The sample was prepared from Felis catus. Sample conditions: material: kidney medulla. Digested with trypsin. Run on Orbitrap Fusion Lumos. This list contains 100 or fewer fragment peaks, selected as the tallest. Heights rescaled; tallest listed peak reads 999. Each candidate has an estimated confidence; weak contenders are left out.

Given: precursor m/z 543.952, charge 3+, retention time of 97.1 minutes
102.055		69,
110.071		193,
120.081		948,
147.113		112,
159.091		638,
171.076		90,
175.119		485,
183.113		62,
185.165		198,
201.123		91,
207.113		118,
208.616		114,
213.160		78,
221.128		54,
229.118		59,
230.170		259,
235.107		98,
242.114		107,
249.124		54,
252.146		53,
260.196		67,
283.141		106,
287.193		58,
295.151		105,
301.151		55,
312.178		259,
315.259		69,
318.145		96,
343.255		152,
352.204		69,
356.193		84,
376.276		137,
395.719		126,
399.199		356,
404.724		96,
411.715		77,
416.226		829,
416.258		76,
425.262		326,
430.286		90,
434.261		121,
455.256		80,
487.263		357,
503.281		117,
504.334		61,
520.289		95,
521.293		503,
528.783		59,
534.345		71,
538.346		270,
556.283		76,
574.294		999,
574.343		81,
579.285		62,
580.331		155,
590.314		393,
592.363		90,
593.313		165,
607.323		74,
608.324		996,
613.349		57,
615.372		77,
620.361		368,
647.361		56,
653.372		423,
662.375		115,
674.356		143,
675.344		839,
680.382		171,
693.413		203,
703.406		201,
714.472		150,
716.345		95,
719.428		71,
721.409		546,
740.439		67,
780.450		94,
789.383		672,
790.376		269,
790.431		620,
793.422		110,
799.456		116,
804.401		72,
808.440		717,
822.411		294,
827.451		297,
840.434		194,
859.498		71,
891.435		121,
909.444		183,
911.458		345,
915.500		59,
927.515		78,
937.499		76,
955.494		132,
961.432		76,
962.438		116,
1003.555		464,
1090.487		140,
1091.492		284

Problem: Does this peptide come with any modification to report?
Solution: Yep: a TMT 6/10/11-plex tag on the N-terminus.

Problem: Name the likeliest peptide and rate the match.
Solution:
  (tmt)-GFSSLSFTSAPGSR (99%)

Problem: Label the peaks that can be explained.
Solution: 120.081 imm(F); 175.119 y1; 183.113 SL-H2O internal; 201.123 SL internal; 207.113 FS-CO internal; 208.616 y4(2+); 221.128 FT-CO internal; 230.170 tag ion; 235.107 FS internal; 242.114 PGS internal; 249.124 FT internal; 287.193 b1; 399.199 y4-NH3; 416.226 y4; 434.261 b2; 487.263 y5; 503.281 b3-H2O; 521.293 b3; 556.283 y6-H2O; 574.294 y6; 580.331 a4; 590.314 b4-H2O; 608.324 b4; 675.344 y7; 693.413 a5; 721.409 b5; 780.450 a6; 790.431 b6-H2O; 804.401 y8-H2O; 808.440 b6; 822.411 y8; 891.435 y9-H2O; 909.444 y9; 937.499 b7-H2O
Probably co-isolated: (tmt)-ISDEDWDIIHR (3+, m/z 543.28): 312.178 y2; 425.262 y3; 430.286 b2; 538.346 y4; 653.372 y5; 674.356 b4; 789.383 b5; 1090.487 b7